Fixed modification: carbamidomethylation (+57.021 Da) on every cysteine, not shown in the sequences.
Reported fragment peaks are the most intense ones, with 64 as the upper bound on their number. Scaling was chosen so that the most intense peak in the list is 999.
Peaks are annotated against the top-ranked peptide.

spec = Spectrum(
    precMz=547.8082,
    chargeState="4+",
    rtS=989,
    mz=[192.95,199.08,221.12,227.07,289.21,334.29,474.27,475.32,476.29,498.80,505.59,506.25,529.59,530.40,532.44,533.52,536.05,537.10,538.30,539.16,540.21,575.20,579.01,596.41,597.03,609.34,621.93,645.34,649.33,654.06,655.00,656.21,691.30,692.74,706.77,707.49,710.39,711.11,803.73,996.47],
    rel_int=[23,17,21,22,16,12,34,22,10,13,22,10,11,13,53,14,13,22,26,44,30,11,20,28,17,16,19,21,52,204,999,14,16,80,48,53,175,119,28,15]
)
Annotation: no ion series assigned
Shortlist: no confident match
Observed mass: 2187.204 Da

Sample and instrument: Taxon: Homo sapiens. The sample: strain: HEK293T; material: Flag-immunopurified G6PD from cells; genotype: G6PD site-specific acetyl-lysine K408; extract: in-gel trypsin digest of G6PD band. The proteins had been digested by trypsin. Mass spectrometer: LTQ Orbitrap. Fragmentation method: CID. MS2 resolution: low (0.5 m/z tolerance).